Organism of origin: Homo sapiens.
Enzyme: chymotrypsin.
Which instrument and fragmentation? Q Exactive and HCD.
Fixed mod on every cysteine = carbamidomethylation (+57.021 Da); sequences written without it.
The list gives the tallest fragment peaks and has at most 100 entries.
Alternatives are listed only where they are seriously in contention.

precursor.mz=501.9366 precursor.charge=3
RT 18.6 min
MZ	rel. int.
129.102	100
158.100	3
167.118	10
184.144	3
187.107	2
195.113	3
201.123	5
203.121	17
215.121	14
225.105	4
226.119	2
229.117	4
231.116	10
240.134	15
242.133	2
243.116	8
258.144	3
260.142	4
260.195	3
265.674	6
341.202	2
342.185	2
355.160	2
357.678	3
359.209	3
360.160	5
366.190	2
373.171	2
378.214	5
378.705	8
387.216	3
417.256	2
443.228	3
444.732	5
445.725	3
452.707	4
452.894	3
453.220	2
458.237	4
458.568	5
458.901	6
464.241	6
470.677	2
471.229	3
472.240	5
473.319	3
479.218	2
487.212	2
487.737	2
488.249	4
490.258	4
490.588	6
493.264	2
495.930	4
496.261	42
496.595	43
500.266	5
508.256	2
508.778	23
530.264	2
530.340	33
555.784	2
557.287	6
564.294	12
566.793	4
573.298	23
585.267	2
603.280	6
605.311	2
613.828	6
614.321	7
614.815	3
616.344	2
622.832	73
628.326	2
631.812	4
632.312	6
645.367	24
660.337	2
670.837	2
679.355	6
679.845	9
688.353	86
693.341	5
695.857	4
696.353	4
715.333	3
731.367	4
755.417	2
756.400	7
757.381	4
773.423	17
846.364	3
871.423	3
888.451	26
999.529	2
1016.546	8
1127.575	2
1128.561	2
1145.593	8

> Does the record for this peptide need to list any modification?
No.

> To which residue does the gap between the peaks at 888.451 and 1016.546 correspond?
The gap equals 128.095 and corresponds to lysine (K), which has a residue mass of 128.095.

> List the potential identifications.
KMVEKDQDGGRKL, probability 0.99

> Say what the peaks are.
201.123 int(VE-CO), 203.121 int(MV-CO), 229.117 int(VE), 231.116 int(MV), 240.134 int(EK-H2O), 242.133 b2-H2O, 243.116 b2-NH3, 258.144 int(EK), 260.142 b2, 260.195 y2, 265.674 y5++, 341.202 b3-H2O, 342.185 b3-NH3, 355.160 int(EKD-H2O), 357.678 b6-NH3++, 359.209 b3, 360.160 int(MVE), 366.190 b6++, 373.171 int(EKD), 378.214 y7-H2O++, 378.705 y7-NH3++, 387.216 y7++, 444.732 y8++, 471.229 b4-NH3, 472.240 int(VEKD), 473.319 y4, 479.218 b8-NH3++, 487.212 int(KDQD), 487.737 b8++, 488.249 b4, 495.930 precursor-H2O+++, 496.261 precursor-NH3+++, 496.595 precursor-NH3+++ M+1, 500.266 y9-NH3++, 508.778 y9++, 530.340 y5, 564.294 y10-H2O++, 573.298 y10++, 613.828 y11-H2O++, 614.321 y11-NH3++, 616.344 b5, 622.832 y11++, 645.367 y6, 679.845 y12-NH3++, 688.353 y12++, 731.367 b6, 755.417 y7-H2O, 756.400 y7-NH3, 773.423 y7, 871.423 y8-NH3, 888.451 y8, 999.529 y9-NH3, 1016.546 y9, 1127.575 y10-H2O, 1128.561 y10-NH3, 1145.593 y10

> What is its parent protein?
Small ribosomal subunit protein eS19 (RPS19, P39019), residues 111 to 123.

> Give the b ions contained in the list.
b2, b3, b4, b5, b6 and b8.

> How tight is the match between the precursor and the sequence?
The calculated m/z comes out at 501.9364, for an error of +0.3 ppm.